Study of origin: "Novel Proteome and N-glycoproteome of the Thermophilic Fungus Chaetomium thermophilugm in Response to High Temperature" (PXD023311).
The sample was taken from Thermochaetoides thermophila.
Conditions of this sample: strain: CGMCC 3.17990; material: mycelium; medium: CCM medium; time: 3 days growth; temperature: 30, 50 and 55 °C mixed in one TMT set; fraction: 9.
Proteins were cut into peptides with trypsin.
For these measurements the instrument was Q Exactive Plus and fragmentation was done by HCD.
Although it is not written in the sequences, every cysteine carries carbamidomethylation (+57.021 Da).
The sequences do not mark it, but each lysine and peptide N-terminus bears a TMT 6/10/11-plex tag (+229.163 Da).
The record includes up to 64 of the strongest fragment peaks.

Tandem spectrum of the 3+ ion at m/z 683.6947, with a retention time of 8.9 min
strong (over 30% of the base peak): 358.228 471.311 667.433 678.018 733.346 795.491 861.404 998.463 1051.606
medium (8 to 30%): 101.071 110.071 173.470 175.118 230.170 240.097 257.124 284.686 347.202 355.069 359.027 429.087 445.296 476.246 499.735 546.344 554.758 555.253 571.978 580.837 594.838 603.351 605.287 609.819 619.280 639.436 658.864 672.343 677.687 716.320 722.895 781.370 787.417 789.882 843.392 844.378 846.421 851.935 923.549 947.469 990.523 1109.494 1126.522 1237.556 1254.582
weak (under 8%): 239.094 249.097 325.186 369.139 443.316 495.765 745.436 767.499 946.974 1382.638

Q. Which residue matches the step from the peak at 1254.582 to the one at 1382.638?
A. Difference 128.056, in line with glutamine (Q) (residue mass 128.059).

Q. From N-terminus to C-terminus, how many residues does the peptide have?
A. 15 amino acid residues.

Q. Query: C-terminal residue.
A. Arginine (R)

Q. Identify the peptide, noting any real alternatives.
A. QIPVQQQHQQEEATR
Assignment confidence: high, 99%

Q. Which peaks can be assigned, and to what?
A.
101.071 → Imm-Q
110.071 → Imm-H
175.118 → y1+
230.170 → whole tag
257.124 → int. QQ
325.186 → int. PVQ
347.202 → y3+
358.228 → b1+
443.316 → a2+
471.311 → b2+
476.246 → y4+
499.735 → y8++
554.758 → y9-H2O++
555.253 → y9-NH3++
594.838 → b8++
605.287 → y5+
619.280 → y10-NH3++
639.436 → a4+
658.864 → b9++
667.433 → b4+
677.687 → p-H2O+++
678.018 → p-NH3+++
716.320 → y6-NH3+
722.895 → b10++
733.346 → y6+
767.499 → a5+
781.370 → y13-NH3++
787.417 → b11++
789.882 → y13++
795.491 → b5+
843.392 → y7-H2O+
844.378 → y7-NH3+
846.421 → y14++
851.935 → b12++
861.404 → y7+
923.549 → b6+
998.463 → y8+
1051.606 → b7+
1109.494 → y9-NH3+
1126.522 → y9+
1237.556 → y10-NH3+
1254.582 → y10+
1382.638 → y11+

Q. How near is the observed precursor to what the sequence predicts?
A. A theoretical m/z of 683.6940 puts the error at +1.0 ppm.